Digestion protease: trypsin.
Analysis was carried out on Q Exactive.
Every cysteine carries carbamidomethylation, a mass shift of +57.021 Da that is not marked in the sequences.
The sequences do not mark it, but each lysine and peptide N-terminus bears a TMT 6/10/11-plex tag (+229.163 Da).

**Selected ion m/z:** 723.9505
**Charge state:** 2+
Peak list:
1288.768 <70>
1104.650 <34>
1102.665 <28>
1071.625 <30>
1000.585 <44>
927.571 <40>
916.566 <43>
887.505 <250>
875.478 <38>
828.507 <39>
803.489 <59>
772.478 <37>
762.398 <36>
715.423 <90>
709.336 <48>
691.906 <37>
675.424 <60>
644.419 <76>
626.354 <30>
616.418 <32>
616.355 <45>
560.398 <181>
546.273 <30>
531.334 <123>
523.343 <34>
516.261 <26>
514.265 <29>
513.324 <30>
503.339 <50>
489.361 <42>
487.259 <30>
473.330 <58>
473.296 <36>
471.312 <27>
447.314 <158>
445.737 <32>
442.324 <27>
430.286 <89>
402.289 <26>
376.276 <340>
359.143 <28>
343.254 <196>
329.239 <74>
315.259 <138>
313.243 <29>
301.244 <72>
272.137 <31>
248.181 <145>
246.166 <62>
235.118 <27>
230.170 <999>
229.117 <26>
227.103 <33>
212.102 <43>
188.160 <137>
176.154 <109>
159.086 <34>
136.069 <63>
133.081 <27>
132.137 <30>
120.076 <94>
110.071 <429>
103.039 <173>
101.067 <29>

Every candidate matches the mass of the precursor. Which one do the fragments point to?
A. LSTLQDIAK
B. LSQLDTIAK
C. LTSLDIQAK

Result: A, LSTLQDIAK. b and y ions matched: 15 for A, 9 for B and 10 for C.

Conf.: 99%
Annotated peaks: cleaved tag 230.170; y(1) 376.276; b(6) 887.505; b(1) 343.254; y(3) 560.398; y(2) 447.314; a(1) 315.259; b(3) 531.334; b(2) 430.286; b(4) 644.419; y(4) 675.424; y(5) 803.489; a(3) 503.339; b(7) 1000.585; y(6) 916.566; b(5) 772.478; y(8) 1104.650; b(8) 1071.625; b(3)-H2O 513.324; a(2) 402.289